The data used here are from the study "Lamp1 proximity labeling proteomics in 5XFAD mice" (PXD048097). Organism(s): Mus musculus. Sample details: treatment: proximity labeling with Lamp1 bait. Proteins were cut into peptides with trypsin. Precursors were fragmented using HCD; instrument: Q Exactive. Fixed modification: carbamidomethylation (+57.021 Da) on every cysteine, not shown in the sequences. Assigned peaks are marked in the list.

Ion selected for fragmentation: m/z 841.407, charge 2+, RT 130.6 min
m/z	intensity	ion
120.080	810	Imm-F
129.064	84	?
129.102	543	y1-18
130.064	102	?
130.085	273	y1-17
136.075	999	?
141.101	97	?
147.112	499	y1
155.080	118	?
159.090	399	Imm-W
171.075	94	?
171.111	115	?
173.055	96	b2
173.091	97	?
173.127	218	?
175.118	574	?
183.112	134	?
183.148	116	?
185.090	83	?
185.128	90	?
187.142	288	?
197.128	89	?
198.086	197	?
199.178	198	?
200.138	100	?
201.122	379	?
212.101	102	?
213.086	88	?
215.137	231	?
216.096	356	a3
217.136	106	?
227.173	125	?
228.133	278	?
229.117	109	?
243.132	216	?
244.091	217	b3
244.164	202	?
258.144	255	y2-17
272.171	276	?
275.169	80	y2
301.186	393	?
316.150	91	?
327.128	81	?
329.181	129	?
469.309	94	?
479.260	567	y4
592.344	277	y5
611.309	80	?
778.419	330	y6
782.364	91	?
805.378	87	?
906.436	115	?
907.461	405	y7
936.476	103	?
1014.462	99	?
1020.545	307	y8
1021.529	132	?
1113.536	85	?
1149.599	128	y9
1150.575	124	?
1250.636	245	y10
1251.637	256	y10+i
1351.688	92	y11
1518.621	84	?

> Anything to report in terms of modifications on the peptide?
Negative.

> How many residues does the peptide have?
15 residues.

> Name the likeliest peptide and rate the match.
{"GDASTTEIEWLGFQK": "99%"}

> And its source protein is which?
Ermin (Ermn, Q5EBJ4), residues 143 to 157.

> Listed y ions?
y1, y2, y4, y5, y6, y7, y8, y9, y10 and y11.